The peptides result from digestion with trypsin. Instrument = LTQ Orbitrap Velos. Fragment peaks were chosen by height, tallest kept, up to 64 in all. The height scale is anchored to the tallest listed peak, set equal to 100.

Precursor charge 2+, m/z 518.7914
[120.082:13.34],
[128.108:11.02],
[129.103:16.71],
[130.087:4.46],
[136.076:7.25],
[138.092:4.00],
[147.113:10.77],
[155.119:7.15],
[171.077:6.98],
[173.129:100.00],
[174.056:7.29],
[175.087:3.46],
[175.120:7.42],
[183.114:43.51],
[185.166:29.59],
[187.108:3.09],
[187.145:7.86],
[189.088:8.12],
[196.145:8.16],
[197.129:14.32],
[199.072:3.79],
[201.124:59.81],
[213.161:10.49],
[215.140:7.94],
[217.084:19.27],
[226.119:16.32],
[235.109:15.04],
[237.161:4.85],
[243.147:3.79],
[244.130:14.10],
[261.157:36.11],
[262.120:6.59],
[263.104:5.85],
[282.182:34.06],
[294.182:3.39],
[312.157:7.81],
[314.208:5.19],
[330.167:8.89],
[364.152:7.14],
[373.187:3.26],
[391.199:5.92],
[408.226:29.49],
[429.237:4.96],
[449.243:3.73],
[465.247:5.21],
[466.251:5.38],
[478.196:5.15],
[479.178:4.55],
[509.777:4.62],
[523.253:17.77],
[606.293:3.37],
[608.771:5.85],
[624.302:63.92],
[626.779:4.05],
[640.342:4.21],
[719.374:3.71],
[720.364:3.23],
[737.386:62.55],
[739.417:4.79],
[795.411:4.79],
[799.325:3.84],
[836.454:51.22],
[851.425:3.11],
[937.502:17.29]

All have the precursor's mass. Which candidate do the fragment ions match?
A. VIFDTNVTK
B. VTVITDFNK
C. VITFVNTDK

Answer: B

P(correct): 99%
Annotated peaks:
m/z 120.08: F immonium
m/z 129.10: y1-H2O
m/z 130.09: y1-NH3
m/z 147.11: y1
m/z 173.13: a2
m/z 183.11: b2-H2O
m/z 185.17: internal VI-CO
m/z 187.15: internal IT-CO
m/z 189.09: internal TD-CO
m/z 197.13: internal IT-H2O
m/z 199.07: internal TD-H2O
m/z 201.12: b2
m/z 213.16: internal VI
m/z 215.14: internal IT
m/z 217.08: internal TD
m/z 235.11: internal DF-CO
m/z 243.15: y2-H2O
m/z 244.13: y2-NH3
m/z 261.16: y2
m/z 262.12: internal FN
m/z 263.10: internal DF
m/z 282.18: b3-H2O
m/z 312.16: internal ITD-H2O
m/z 314.21: internal TVI
m/z 330.17: internal ITD
m/z 364.15: internal TDF
m/z 391.20: y3-NH3
m/z 408.23: y3
m/z 429.24: internal VITD
m/z 478.20: internal TDFN
m/z 523.25: y4
m/z 606.29: y5-H2O
m/z 624.30: y5
m/z 719.37: y6-H2O
m/z 720.36: y6-NH3
m/z 737.39: y6
m/z 836.45: y7
m/z 937.50: y8